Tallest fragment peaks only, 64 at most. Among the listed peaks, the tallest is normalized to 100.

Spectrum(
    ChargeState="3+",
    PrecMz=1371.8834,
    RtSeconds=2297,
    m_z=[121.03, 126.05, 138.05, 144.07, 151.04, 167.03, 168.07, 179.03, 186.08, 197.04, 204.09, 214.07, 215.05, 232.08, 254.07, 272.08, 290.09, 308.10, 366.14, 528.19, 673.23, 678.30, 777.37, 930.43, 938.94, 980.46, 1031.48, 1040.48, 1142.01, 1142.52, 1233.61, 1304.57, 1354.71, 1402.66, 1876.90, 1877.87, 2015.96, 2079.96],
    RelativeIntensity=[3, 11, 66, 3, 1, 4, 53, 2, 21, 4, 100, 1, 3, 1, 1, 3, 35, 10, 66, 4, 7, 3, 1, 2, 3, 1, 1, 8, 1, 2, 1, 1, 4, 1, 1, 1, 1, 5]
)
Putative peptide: not identified

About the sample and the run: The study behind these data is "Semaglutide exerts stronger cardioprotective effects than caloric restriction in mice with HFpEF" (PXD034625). Origin (species): Mus musculus. Conditions of this sample: material: blood plasma. The sample was digested using trypsin. Ion dissociation was performed by HCD.